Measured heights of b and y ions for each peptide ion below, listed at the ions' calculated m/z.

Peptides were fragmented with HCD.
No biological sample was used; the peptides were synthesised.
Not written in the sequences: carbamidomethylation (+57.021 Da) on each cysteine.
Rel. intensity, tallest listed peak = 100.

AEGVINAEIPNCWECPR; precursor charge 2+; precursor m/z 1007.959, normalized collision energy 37
175.119 8 y1
201.087 22 b2
258.108 33 b3
272.172 11 y2
357.177 19 b4
432.202 13 y3
561.245 5 y4
747.324 6 y5
1021.398 4 y7
1118.451 100 y8
1231.535 20 y9
1360.577 16 y10
1431.614 12 y11
1545.657 13 y12
1658.741 5 y13

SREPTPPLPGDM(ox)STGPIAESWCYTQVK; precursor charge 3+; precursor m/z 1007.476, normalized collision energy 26
147.113 10 y1
244.140 3 b2
246.181 3 y2
373.183 6 b3
383.198 4 b7++
475.287 8 y4
571.283 49 b5
574.291 3 b11++
638.351 6 y5
741.358 10 y12++
741.848 10 b14++
769.869 5 y13++
770.359 9 b15++
798.381 10 y6
863.909 3 y15++
875.427 6 b17++
878.473 100 b8
910.946 7 b18++
975.467 10 b19++
984.461 11 y7
1071.493 14 y8
1071.977 37 y19++
1147.574 10 b11
1200.535 15 y9
1225.572 13 y22++
1271.573 26 y10
1273.570 6 b23++
1294.610 3 b12
1384.657 4 y11
1481.709 10 y12
1482.689 12 b14
1538.731 7 y13
1539.711 10 b15
1639.778 4 y14

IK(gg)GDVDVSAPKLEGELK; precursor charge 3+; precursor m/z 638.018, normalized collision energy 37
147.113 39 y1
260.197 43 y2
356.229 10 b2
371.690 4 b6++
389.239 3 y3
408.745 5 y7++
446.261 29 y4
457.271 31 y8++
492.790 5 y9++
528.278 8 b4
536.306 8 y10++
575.304 27 y5
585.840 7 y11++
627.346 19 b5
643.354 7 y12++
688.388 50 y6
692.888 5 y13++
742.373 45 b6
750.401 3 y14++
778.912 16 y15++
816.483 24 y7
841.441 11 b7
899.981 3 y16++
913.535 100 y8
984.572 21 y9
999.511 5 b9
1071.604 51 y10
1170.673 12 y11
1285.700 17 y12
1499.795 3 y14

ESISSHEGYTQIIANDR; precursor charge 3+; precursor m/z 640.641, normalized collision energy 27
175.119 4 y1
217.082 2 b2
294.659 4 y5++
404.189 4 y3
475.226 22 y4
546.236 1 b10++
588.310 31 y5
610.265 3 b11++
640.318 100 y11++
701.394 13 y6
795.879 3 y14++
829.453 4 y7
852.421 3 y15++
930.500 1 y8
990.416 3 b9
1091.464 1 b10
1219.523 6 b11
1332.607 2 b12

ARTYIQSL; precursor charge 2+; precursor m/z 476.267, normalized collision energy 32
132.102 56 y1
219.134 59 y2
228.146 4 b2
303.174 3 b5++
347.193 2 y3
367.203 2 b6++
410.719 3 b7++
492.257 73 b4
605.341 100 b5
733.399 79 b6
820.431 21 b7

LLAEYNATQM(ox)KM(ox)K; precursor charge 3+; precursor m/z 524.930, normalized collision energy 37
147.113 36 y1
227.175 100 b2
294.148 40 y2
298.213 11 b3
399.696 6 y6++
422.243 23 y3
427.255 2 b4
435.215 15 y7++
492.236 26 y8++
569.279 17 y4
573.768 40 y9++
638.289 13 y10++
673.808 26 y11++
697.337 13 y5
798.385 34 y6
869.422 23 y7
983.465 23 y8
1146.528 9 y9

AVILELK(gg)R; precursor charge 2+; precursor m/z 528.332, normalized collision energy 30
171.113 38 b2
175.119 18 y1
284.197 31 b3
386.737 4 y5++
397.281 5 b4
417.257 13 y2
443.279 15 y6++
526.324 2 b5
530.341 30 y3
659.383 80 y4
772.468 100 y5
885.552 59 y6

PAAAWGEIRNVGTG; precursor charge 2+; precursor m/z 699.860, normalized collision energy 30
169.097 61 b2
177.087 6 y2
234.108 2 y3
240.134 100 b3
311.171 78 b4
476.754 2 b9++
497.251 18 b5
533.775 14 b10++
544.778 2 y10++
554.272 4 b6
583.309 11 b11++
603.321 14 y6
611.820 4 b12++
662.344 5 b13++
683.315 5 b7
716.405 19 y7
796.399 2 b8
845.448 11 y8
902.469 85 y9
952.500 2 b9
1066.543 3 b10
1088.548 60 y10
1159.585 31 y11
1165.611 2 b11
1222.633 2 b12
1230.623 35 y12
1301.660 15 y13

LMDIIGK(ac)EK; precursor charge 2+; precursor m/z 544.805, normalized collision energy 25
147.113 3 y1
245.132 23 b2
276.155 2 y2
360.159 32 b3
446.261 3 y3
473.243 17 b4
488.263 8 y8++
503.282 41 y4
586.327 6 b5
616.366 45 y5
729.451 16 y6
844.477 100 y7
975.518 16 y8

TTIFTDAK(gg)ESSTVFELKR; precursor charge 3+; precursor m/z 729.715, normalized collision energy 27
175.119 5 y1
203.103 26 b2
303.214 2 y2
316.187 8 b3
346.708 2 y5++
396.242 2 y6++
416.298 6 y3
463.255 3 b4
490.282 3 y8++
533.798 2 y9++
545.341 6 y4
648.309 2 b11++
692.409 17 y5
719.388 9 y11++
754.907 16 y12++
791.477 7 y6
812.420 22 y13++
862.944 63 y14++
892.525 5 y7
936.479 100 y15++
979.557 6 y8
993.021 48 y16++
1043.544 6 y17++
1066.589 14 y9
1195.632 14 y10

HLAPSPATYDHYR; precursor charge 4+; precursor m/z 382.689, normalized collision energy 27
175.119 7 y1
210.124 2 b4++
238.124 7 y3++
251.150 40 b2
253.640 2 b5++
295.638 3 y4++
322.187 100 b3
338.182 13 y2
341.495 39 y8+++
377.169 13 y5++
419.240 1 b4
427.693 30 y6++
463.212 36 y7++
475.241 27 y3
506.272 19 b5
511.738 39 y8++
555.254 1 y9++
590.268 22 y4
753.331 22 y5
854.379 24 y6
925.416 14 y7

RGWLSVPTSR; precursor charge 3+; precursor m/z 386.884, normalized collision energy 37
175.119 40 y1
200.608 1 b3++
214.130 7 b2
230.629 20 y4++
262.151 14 y2
300.666 2 b5++
363.199 47 y3
400.209 25 b3
460.251 100 y4
513.293 20 b4
600.325 32 b5
646.352 3 y6